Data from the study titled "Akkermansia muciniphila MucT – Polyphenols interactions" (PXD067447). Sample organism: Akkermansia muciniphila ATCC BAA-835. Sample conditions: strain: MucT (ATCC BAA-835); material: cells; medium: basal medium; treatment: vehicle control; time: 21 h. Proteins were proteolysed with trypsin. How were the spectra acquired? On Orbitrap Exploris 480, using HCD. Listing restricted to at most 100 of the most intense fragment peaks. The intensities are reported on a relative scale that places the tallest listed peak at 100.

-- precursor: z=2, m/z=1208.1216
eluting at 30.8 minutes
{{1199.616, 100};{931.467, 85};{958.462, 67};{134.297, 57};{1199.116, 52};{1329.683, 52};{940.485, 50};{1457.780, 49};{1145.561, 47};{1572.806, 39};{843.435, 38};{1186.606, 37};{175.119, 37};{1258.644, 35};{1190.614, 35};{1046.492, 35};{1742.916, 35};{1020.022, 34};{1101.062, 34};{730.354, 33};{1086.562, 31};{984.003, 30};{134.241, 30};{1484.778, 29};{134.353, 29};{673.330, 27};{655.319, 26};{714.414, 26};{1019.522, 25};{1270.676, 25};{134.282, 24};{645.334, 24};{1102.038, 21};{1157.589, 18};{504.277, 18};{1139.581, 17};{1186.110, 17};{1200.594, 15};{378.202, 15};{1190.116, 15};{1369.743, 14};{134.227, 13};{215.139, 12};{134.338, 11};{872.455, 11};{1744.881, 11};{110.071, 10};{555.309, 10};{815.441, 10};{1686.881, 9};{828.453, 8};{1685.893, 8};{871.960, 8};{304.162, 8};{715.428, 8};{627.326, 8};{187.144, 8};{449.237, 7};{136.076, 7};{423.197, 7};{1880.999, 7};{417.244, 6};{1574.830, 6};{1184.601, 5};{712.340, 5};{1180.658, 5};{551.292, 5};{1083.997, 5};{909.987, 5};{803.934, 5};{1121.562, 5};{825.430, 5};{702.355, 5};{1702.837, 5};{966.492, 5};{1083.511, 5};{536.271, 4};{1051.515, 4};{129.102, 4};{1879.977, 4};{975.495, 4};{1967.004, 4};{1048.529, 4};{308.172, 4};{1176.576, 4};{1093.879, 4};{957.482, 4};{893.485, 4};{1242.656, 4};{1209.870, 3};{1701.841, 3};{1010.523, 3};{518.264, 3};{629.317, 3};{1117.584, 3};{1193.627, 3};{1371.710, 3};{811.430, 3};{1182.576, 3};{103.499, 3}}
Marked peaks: H immonium at 110.071 | Y immonium at 136.076 | y(1)+ at 175.119 | a(2)+ at 187.144 | b(2)+ at 215.139 | y(2)+ at 304.162 | internal-HGI at 308.172 | b(3)+ at 378.202 | y(3)+ at 417.244 | internal-HGID at 423.197 | b(4)+ at 449.237 | y(4)+ at 504.277 | b(5)-H2O+ at 518.264 | b(5)+ at 536.271 | b(12)-NH3++ at 627.326 | a(6)+ at 645.334 | b(6)-H2O+ at 655.319 | b(6)+ at 673.330 | a(7)+ at 702.355 | b(7)-H2O+ at 712.340 | y(6)+ at 714.414 | b(7)+ at 730.354 | y(7)-NH3+ at 811.430 | a(8)+ at 815.441 | b(8)-H2O+ at 825.430 | y(7)+ at 828.453 | b(8)+ at 843.435 | y(16)++ at 871.960 | y(16)++ iso1 at 872.455 | y(8)+ at 931.467 | y(17)++ at 940.485 | b(9)+ at 958.462 | y(18)-NH3++ at 975.495 | y(18)++ at 984.003 | y(19)-H2O++ at 1010.523 | y(19)++ at 1019.522 | y(19)++ iso1 at 1020.022 | y(9)+ at 1046.492 | b(10)+ at 1086.562 | y(20)++ at 1101.062 | b(11)-H2O+ at 1139.581 | y(10)+ at 1145.561 | b(11)+ at 1157.589 | precursor-H2O++ at 1199.116 | precursor-NH3++ at 1199.616 | y(11)+ at 1258.644 | b(12)+ at 1270.676 | y(12)+ at 1329.683 | b(13)+ at 1369.743 | y(13)+ at 1457.780 | b(14)+ at 1484.778 | y(14)+ at 1572.806 | y(15)+ at 1685.893 | b(16)+ at 1701.841 | b(16)+ iso1 at 1702.837 | y(16)+ at 1742.916 | y(17)+ at 1879.977 | y(18)+ at 1967.004
Assignment: TLYASHGIDKAIVDCNPISLER
Certainty: 0.99
Modifications: none
Bond coverage: 19 of 21
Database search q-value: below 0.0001